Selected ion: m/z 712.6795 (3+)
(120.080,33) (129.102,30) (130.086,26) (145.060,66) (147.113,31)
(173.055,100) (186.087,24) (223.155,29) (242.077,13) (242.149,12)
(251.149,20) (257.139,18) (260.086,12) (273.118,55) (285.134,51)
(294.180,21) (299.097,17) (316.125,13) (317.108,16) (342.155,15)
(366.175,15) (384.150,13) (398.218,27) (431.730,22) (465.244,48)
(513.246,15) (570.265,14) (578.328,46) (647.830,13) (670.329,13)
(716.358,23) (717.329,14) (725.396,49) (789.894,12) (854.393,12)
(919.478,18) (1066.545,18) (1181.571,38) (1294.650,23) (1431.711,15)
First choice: (carb)-ESGQLFHIDFGHFLGNFK, probability 0.99
Mods: carbamylation on the N-terminus | Formula: C100H138N26O27 | Calculated monoisotopic mass: 2135.0225 Da | Bond coverage: 15 of 17 | Protein: Phosphatidylinositol 4,5-bisphosphate 3-kinase catalytic subunit delta isoform (PIK3CD, O00329) | Neutral mass: 2135.017 Da | Order taken from the database: Q4-L5, G15-N16
Fragment annotation: 173.06 -> b1 | 145.06 -> a1 | 273.12 -> internal SGQ | 285.13 -> internal FH | 725.40 -> y6 | 465.24 -> y4 | 578.33 -> y5 | 1181.57 -> y10 | 120.08 -> F immonium | 147.11 -> y1 | 129.10 -> y1-H2O | 223.16 -> internal HI-CO | 398.22 -> internal LFH | 130.09 -> y1-NH3 | 186.09 -> internal GQ | 1294.65 -> y11 | 716.36 -> y12^2 | 431.73 -> y7^2 | 294.18 -> y2 | 251.15 -> internal HI | 1066.55 -> y9 | 919.48 -> y8 | 257.14 -> internal FH-CO | 299.10 -> b3-H2O | 317.11 -> b3 | 342.16 -> internal FGH | 366.18 -> internal HID | 513.25 -> internal FHID | 1431.71 -> y12 | 647.83 -> y11^2 | 242.08 -> b2-H2O | 242.15 -> internal QL | 789.89 -> y13^2 | 260.09 -> b2

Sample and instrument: Species: Homo sapiens. The sample was digested using trypsin. These are HCD spectra.